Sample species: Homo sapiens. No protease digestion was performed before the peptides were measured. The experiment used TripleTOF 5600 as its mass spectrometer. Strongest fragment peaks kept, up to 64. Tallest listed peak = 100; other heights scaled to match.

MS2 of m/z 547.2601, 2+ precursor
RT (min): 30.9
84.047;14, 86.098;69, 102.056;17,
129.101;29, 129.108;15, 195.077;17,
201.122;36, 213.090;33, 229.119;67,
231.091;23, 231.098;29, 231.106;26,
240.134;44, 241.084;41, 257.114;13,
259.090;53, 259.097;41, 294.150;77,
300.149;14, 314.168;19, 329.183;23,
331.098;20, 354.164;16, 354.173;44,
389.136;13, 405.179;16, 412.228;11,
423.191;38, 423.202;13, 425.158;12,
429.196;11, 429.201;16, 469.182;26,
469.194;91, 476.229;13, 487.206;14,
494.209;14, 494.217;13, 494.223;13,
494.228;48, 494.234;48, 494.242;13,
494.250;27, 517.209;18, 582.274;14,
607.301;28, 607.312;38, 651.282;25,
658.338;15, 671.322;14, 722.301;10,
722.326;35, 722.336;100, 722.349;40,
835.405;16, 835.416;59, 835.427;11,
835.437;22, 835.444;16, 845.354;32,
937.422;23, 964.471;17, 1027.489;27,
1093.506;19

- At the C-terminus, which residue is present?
  Methionine (M).

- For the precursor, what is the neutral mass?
  M = (m/z − 1.00728) × 2 = 1092.506 Da.

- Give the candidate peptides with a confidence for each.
  * EELDLAEKM(ox) (prob. 0.99)

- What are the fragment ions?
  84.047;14 [?], 86.098;69 [immonium L/I], 102.056;17 [a1],
129.101;29 [?], 129.108;15 [?], 195.077;17 [?],
201.122;36 [?], 213.090;33 [?], 229.119;67 [?],
231.091;23 [?], 231.098;29 [a2], 231.106;26 [?],
240.134;44 [?], 241.084;41 [b2-H2O], 257.114;13 [?],
259.090;53 [b2], 259.097;41 [?], 294.150;77 [y2],
300.149;14 [?], 314.168;19 [?], 329.183;23 [internal AEK],
331.098;20 [?], 354.164;16 [b3-H2O], 354.173;44 [?],
389.136;13 [?], 405.179;16 [y3-H2O], 412.228;11 [?],
423.191;38 [y3], 423.202;13 [?], 425.158;12 [?],
429.196;11 [internal DLAE], 429.201;16 [?], 469.182;26 [?],
469.194;91 [b4-H2O], 476.229;13 [?], 487.206;14 [b4],
494.209;14 [?], 494.217;13 [?], 494.223;13 [?],
494.228;48 [y4], 494.234;48 [?], 494.242;13 [?],
494.250;27 [?], 517.209;18 [?], 582.274;14 [b5-H2O],
607.301;28 [?], 607.312;38 [y5], 651.282;25 [?],
658.338;15 [y6-CH4SO], 671.322;14 [b6], 722.301;10 [?],
722.326;35 [?], 722.336;100 [y6], 722.349;40 [?],
835.405;16 [?], 835.416;59 [?], 835.427;11 [y7],
835.437;22 [?], 835.444;16 [?], 845.354;32 [?],
937.422;23 [?], 964.471;17 [y8], 1027.489;27 [?],
1093.506;19 [parent]

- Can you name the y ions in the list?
  y2, y3, y4, y5, y6, y7 and y8.

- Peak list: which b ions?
  b2, b4 and b6.